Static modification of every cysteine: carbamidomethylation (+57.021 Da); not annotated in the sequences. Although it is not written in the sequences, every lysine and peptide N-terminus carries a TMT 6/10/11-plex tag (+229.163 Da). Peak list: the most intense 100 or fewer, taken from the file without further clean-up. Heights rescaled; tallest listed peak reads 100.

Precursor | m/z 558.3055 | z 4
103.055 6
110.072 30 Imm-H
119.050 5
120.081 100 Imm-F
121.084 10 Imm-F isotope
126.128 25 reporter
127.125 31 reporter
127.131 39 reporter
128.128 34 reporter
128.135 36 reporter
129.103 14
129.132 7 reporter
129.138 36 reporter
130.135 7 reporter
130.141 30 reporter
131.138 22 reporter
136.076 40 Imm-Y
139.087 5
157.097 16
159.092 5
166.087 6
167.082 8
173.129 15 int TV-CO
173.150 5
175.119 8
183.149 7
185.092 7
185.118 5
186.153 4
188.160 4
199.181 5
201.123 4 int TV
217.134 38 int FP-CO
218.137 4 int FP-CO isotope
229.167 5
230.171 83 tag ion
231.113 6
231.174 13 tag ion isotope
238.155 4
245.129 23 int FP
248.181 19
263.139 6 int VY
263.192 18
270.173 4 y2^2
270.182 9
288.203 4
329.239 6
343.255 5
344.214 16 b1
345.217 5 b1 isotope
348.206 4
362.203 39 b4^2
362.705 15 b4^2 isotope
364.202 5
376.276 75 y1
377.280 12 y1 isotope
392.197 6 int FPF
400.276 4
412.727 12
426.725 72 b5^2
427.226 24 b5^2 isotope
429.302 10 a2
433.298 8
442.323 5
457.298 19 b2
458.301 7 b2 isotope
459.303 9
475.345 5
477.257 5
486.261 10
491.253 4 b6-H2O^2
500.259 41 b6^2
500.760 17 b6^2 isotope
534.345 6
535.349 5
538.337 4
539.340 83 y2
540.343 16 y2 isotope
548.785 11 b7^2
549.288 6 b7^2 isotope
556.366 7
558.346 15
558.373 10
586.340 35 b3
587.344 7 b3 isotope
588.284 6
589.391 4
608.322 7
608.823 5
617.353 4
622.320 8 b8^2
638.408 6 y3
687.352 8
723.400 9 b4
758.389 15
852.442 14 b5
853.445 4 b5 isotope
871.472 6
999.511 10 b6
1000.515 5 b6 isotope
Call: NLEHEFPFFTTVYK - near certain
Mods: only the fixed ones; Chemical formula: C102[13C]8H158N20[15N]2O27; Cleavages seen: 11 of 13; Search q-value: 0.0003

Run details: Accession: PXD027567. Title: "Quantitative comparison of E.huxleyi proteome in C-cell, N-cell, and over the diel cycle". Sample from Emiliania huxleyi. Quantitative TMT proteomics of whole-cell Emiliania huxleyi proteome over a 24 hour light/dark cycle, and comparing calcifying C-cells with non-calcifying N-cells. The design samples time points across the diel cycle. Digestion enzyme: trypsin. Run on Q Exactive HF, fragmented with HCD.